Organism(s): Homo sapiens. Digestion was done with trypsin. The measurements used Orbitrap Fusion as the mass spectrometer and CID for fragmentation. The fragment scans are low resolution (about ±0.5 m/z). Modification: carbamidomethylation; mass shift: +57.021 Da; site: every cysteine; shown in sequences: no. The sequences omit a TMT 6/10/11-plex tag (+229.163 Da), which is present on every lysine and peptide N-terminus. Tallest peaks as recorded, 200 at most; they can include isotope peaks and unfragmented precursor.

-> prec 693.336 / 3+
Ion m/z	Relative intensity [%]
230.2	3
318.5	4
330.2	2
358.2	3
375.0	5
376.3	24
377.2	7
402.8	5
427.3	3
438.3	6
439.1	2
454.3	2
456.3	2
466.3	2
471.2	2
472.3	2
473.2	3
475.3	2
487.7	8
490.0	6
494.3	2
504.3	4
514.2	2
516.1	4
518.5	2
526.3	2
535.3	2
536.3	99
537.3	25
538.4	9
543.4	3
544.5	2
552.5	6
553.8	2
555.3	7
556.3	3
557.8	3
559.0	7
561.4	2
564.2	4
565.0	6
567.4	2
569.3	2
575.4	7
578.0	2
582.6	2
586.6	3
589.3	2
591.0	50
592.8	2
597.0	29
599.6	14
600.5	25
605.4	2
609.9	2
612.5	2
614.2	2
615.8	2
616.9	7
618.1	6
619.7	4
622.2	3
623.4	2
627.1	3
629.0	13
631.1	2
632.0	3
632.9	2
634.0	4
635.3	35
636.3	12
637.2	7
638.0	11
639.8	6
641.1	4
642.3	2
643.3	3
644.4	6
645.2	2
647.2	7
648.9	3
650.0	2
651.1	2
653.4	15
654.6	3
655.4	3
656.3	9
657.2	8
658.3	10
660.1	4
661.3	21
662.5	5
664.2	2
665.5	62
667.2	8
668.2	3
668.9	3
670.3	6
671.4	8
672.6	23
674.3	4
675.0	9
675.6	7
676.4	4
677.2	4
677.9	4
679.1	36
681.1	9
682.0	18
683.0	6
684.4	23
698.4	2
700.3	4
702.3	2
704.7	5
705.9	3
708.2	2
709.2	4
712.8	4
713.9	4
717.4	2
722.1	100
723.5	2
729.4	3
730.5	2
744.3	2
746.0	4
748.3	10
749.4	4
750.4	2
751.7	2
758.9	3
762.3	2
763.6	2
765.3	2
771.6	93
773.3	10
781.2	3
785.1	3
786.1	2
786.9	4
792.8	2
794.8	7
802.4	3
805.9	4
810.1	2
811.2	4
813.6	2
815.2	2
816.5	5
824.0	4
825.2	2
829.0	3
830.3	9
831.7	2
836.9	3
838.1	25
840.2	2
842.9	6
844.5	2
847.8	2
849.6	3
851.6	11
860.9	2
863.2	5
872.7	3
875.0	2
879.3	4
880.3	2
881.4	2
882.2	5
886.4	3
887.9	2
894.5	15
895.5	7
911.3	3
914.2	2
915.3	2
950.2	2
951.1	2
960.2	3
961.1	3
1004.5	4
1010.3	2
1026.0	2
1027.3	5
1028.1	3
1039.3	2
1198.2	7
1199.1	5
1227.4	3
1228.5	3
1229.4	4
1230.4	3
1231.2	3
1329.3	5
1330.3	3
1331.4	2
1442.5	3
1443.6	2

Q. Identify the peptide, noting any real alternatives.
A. FCQECNNM(ox)LYPK (confidence 90%)

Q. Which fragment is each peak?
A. 376.3 -> y1, 656.3 -> b8-18(2+), 665.5 -> b8(2+) or b3, 722.1 -> b9(2+), 771.6 -> y10(2+), 851.6 -> y11(2+)

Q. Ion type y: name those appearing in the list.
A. y1, y10 and y11.

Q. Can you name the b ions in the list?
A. b9.

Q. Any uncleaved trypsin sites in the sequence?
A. Zero missed sites.